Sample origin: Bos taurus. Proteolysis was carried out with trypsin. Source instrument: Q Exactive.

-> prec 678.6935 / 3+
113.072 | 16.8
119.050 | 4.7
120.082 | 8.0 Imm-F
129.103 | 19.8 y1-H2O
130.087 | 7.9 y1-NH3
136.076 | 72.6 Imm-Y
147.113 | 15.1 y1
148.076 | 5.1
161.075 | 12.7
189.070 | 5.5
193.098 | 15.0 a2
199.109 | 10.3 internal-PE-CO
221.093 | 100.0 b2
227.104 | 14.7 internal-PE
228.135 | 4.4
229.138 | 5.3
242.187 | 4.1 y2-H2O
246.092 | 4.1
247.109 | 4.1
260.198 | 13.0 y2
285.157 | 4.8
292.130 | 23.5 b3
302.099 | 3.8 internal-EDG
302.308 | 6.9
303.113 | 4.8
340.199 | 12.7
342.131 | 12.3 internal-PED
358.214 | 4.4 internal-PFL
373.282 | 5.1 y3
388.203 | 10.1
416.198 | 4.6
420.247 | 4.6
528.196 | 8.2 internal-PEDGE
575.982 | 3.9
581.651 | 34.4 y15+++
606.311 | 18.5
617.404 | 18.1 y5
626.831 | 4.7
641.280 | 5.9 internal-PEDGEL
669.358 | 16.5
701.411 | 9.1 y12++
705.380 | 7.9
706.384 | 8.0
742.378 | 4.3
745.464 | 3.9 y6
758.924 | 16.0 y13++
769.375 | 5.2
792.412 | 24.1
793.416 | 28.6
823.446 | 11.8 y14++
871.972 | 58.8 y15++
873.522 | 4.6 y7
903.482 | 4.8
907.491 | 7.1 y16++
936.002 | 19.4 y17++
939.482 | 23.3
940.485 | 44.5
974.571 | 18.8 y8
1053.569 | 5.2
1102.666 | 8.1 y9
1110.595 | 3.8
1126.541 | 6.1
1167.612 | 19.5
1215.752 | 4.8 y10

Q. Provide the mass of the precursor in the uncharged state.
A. It comes to 2033.059 Da, via (m/z − 1.00728) × 3.

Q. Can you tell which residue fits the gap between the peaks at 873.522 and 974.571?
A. The interval measures 101.049 and matches threonine (T), residue mass 101.048.

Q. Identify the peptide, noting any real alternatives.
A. YGAPEDGELKTQQPFLLK
Reliability: very high, 99%
Lower-ranked matches: none